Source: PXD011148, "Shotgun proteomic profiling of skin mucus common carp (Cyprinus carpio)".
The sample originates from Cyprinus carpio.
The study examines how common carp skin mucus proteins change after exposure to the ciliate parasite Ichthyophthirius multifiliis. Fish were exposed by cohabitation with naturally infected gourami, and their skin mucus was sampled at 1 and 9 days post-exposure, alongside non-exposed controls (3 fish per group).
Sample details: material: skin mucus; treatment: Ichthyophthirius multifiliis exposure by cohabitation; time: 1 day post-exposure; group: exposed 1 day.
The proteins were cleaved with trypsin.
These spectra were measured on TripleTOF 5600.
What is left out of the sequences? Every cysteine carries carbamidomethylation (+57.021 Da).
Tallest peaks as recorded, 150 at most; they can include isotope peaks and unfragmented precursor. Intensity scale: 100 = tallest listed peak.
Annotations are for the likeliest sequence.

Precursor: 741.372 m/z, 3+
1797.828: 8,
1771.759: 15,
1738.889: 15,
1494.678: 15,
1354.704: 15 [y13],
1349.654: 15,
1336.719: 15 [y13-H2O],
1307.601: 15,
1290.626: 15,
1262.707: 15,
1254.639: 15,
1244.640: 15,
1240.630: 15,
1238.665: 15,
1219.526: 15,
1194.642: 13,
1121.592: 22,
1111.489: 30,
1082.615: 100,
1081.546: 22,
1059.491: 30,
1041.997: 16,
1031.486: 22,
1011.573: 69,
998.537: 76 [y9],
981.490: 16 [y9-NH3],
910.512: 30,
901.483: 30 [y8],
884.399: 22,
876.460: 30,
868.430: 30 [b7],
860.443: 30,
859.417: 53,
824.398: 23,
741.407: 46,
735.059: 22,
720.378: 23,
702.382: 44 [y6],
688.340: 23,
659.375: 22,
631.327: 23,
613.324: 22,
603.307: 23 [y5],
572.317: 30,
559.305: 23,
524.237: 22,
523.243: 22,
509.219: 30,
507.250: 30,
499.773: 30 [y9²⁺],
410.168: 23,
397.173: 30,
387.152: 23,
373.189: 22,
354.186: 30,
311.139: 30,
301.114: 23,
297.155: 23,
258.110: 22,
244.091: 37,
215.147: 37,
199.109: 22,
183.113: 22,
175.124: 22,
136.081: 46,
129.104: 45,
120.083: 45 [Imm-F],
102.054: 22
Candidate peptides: {"TYFTQQVGADLPAQVEGELR": "good"}
Modified residues: none; Elemental formula: C98H152N26O33; Monoisotopic mass: 2221.1015 Da; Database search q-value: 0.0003; Residues the ladder does not order: T1-V7, G8-L11, A13-Q14, E16-R20